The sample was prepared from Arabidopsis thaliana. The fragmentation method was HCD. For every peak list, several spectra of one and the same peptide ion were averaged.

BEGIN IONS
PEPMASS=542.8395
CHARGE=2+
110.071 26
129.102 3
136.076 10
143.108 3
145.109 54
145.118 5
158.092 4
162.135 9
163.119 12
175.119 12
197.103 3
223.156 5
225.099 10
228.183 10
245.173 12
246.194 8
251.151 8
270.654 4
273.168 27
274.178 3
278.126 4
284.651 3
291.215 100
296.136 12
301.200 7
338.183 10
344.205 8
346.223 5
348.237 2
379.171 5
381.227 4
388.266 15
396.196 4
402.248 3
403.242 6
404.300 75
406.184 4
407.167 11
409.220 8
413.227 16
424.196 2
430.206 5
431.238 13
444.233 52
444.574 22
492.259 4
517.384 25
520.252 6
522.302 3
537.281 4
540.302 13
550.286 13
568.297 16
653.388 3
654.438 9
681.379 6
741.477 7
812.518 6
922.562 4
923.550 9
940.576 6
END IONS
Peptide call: (+144.10)-QASHLLK(+144.10)
Conf.: confident
Mods: an iTRAQ 4-plex tag on the N-terminus and an iTRAQ 4-plex tag on K7
Elemental formula: C43[13C]6H85N13[15N]2O12
Intensity explained: 65%
Backbone bonds with an ion: 6 of 6
Interpreted peaks: 110.071 (immonium H), 145.109 (tag ion), 197.103 (internal SH-CO), 223.156 (internal HL-CO), 225.099 (internal SH), 245.173 (a1), 251.151 (internal HL), 273.168 (b1), 278.126 (internal ASH-H2O), 284.651 (b4(2+)), 291.215 (y1), 296.136 (internal ASH), 338.183 (internal SHL), 344.205 (b2), 403.242 (a3), 404.300 (y2), 409.220 (internal ASHL), 413.227 (b3-H2O), 431.238 (b3), 517.384 (y3), 540.302 (a4), 550.286 (b4-H2O), 568.297 (b4), 653.388 (a5), 654.438 (y4), 681.379 (b5), 741.477 (y5), 812.518 (y6)